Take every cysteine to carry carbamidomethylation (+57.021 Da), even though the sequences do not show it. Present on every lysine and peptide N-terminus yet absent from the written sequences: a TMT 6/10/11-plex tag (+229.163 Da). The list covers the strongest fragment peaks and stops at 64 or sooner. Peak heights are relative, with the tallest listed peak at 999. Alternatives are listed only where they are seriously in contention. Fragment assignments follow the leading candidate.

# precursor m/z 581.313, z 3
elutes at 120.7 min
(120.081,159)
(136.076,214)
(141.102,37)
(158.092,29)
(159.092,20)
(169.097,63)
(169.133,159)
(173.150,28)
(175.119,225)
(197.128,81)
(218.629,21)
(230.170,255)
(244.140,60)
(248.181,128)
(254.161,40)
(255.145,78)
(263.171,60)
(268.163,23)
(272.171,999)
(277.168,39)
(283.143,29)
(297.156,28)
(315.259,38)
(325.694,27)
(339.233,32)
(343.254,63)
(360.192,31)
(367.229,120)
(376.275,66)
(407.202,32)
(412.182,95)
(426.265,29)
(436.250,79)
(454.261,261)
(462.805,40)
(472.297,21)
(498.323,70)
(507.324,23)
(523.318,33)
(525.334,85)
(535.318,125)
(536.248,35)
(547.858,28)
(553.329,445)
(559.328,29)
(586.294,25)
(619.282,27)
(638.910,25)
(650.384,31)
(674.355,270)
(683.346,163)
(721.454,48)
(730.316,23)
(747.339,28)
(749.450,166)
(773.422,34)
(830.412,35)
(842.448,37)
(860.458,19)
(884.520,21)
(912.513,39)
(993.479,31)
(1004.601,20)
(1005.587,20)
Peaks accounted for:
mz,ion
120.081,imm F
136.076,imm Y
141.102,PA-CO internal
158.092,y1-NH3+
169.097,PA internal
169.133,VP-CO internal
175.119,y1+
197.128,VP internal
218.629,b2-H2O++
230.170,tag ion
254.161,y2-H2O+
255.145,y2-NH3+
268.163,b3-H2O++
272.171,y2+
277.168,b3++
297.156,PAQ internal
325.694,b4++
339.233,a1+
360.192,PVY internal
367.229,b1+
407.202,y7-NH3++
412.182,PAQD internal
426.265,a2+
436.250,b2-H2O+
454.261,b2+
525.334,a3+
535.318,b3-H2O+
553.329,b3+
586.294,y5+
650.384,b4+
683.346,y6+
721.454,a5+
749.450,b5+
830.412,y7+
884.520,a6+
912.513,b6+
993.479,y8+
Candidate sequences:
  HSVPVYFPAQDPR (confidence 99%)
Elemental formula: C78[13C]4H121N20[15N]O21 | Share of listed intensity explained: 77% | Bond coverage: 10 of 12 | Protein: Arylsulfatase B (ARSB, P15848) | Taxon: Homo sapiens | Order taken from the database: A9-D11

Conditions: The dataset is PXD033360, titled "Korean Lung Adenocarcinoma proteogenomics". Organism(s): Homo sapiens. Recorded for this sample: material: lung tissue; clinical group: never-smoker lung adenocarcinoma without EGFR or ALK alteration; extract: tryptic peptides, high-pH reversed-phase fraction, global proteome; fraction: 21. The peptides come from proteins digested with trypsin. Tandem mass spectra were obtained on Q Exactive by means of HCD fragmentation.